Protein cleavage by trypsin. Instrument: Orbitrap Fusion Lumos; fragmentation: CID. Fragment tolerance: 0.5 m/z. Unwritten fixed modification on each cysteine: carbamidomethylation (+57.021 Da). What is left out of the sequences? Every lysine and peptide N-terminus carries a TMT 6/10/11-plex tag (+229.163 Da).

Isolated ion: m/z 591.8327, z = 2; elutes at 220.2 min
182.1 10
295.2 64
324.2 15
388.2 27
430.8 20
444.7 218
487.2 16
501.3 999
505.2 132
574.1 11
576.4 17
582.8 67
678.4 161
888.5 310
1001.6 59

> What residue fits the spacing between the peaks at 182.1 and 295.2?
Peak-to-peak difference 113.1; matches leucine or isoleucine (L/I), residue mass 113.1.

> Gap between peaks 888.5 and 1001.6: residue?
Observed difference: 113.1. Matching residue: leucine or isoleucine (L/I). Residue mass: 113.1.

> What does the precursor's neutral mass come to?
Mass (neutral) 1181.651 Da, computed as (m/z − 1.00728) × 2.

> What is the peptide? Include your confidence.
ETFAPILY (confidence 99%)

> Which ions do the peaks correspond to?
182.1: y1, 295.2: y2, 505.2: y4, 576.4: y5, 678.4: b4, 388.2: b5²⁺, 888.5: b6, 1001.6: b7, 582.8: p-H2O²⁺